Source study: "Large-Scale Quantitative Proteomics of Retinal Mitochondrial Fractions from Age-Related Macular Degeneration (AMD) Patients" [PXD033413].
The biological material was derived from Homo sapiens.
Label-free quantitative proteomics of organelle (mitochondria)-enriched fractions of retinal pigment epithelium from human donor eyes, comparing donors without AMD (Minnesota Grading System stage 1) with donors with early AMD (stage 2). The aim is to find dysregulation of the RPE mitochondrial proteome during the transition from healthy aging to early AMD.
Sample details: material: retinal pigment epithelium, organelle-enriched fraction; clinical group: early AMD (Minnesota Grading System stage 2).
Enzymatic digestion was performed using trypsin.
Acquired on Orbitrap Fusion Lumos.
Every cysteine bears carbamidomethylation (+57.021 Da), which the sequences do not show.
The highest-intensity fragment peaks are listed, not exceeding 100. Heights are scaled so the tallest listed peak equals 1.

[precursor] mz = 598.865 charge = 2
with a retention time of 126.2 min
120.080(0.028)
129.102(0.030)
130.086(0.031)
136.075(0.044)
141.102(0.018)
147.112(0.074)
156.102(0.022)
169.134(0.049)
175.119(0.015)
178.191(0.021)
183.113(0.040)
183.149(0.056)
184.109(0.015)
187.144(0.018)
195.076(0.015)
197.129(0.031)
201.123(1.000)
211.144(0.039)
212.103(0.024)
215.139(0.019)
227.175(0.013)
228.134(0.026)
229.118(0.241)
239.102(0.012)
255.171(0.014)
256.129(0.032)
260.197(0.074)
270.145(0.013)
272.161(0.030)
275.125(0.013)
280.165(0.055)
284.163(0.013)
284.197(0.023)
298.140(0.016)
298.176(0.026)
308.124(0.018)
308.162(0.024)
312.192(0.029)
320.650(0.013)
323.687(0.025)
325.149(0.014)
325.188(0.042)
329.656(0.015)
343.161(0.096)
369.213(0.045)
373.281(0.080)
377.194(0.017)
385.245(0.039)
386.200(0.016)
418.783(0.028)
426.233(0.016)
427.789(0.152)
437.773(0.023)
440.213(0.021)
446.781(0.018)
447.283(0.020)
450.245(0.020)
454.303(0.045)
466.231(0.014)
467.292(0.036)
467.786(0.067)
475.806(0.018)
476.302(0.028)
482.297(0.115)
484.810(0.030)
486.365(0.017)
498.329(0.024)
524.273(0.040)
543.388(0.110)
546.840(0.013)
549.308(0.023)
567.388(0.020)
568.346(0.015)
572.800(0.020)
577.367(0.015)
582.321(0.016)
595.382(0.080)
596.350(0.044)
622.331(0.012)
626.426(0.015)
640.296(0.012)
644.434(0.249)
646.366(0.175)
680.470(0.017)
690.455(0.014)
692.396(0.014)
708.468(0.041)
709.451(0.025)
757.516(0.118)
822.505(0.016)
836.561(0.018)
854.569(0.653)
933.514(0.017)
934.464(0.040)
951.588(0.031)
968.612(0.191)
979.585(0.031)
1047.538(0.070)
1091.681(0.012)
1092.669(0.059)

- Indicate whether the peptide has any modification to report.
  None to report.

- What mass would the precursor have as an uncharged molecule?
  It comes to 1195.715 Da, via (m/z − 1.00728) × 2.

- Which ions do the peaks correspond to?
  129.102 is y1-18, 130.086 is y1-17, 147.112 is y1, 183.149 is int. PL-28, 184.109 is int. NP-28, 187.144 is int. LT-28, 197.129 is int. LT-18, 201.123 is a2, 211.144 is int. PL, 212.103 is int. NP, 215.139 is int. LT, 227.175 is int. II, 228.134 is int. IN, 229.118 is b2, 260.197 is y2, 272.161 is int. LTG, 284.197 is int. GII, 312.192 is int. PLT, 325.149 is b3-18, 325.188 is int. INP, 343.161 is b3, 369.213 is int. PLTG, 373.281 is y3, 385.245 is int. LTGI, 418.783 is y8-18^2+, 426.233 is int. NPLT, 427.789 is y8^2+, 440.213 is b4, 475.806 is y9-18^2+, 476.302 is y9-17^2+, 482.297 is int. PLTGI, 484.810 is y9^2+, 486.365 is y4, 543.388 is y5, 595.382 is int. PLTGII, 626.426 is y6-18, 644.434 is y6, 757.516 is y7, 836.561 is y8-18, 854.569 is y8, 951.588 is y9-17, 968.612 is y9

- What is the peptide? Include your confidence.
  DINPLTGIILK - almost certain, 99%

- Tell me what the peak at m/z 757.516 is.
  m/z: 757.516 | Ion: y7 | Description: the last 7 residues (LTGIILK), charge 1+

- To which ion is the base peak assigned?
  m/z 201.123 is due to a2, that is, the first 2 residues (DI), charge 1+, minus CO.

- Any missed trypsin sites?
  Zero.